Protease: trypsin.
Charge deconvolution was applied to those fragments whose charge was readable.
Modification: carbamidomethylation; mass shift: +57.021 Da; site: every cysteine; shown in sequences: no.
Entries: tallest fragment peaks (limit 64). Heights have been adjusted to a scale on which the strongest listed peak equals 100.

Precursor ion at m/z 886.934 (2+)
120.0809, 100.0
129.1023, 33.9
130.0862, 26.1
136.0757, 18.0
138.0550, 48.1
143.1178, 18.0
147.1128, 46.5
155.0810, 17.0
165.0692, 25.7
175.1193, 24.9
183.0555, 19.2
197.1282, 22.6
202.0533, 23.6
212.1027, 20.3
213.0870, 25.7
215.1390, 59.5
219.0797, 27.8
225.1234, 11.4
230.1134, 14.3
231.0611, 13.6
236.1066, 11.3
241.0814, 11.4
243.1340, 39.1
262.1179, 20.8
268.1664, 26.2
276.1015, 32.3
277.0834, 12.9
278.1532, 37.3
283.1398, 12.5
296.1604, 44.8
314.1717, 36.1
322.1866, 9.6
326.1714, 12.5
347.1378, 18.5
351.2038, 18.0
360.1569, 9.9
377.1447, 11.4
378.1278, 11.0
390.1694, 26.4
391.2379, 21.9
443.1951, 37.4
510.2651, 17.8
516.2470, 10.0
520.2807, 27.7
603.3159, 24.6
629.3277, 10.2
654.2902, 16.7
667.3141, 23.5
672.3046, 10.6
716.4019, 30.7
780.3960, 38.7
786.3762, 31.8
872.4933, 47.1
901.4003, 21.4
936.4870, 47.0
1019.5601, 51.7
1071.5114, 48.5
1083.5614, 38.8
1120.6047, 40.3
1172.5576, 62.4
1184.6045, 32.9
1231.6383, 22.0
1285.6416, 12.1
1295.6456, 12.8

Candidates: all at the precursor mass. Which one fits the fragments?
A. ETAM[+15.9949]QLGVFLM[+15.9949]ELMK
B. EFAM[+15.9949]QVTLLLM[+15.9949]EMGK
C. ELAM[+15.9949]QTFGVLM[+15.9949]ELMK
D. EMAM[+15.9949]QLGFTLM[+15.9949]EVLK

Option: C; peptide: ELAM[+15.9949]QTFGVLM[+15.9949]ELMK. Matching b and y ions: 7 for A, 1 for B, 11 for C and 1 for D.

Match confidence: 99%
Identified fragments:
- Imm-F, 120.0809
- a2, 215.1390
- y9-CH4SO, 1019.5601
- y8-CH4SO, 872.4933
- y8, 936.4870
- y1, 147.1128
- b3-H2O, 296.1604
- y10-CH4SO, 1120.6047
- b2, 243.1340
- y9, 1083.5614
- y6, 780.3960
- b4-H2O, 443.1951
- y2, 278.1532
- b3, 314.1717
- y1-H2O, 129.1023
- y10, 1184.6045
- y6-CH4SO, 716.4019
- y4, 520.2807
- int LM[+15.9949]E, 390.1694
- y1-NH3, 130.0862
- y5-CH4SO, 603.3159
- y5, 667.3141
- y3, 391.2379
- int AM[+15.9949]Q, 347.1378
- y11-NH3, 1295.6456
- b2-H2O, 225.1234
- b6-H2O, 672.3046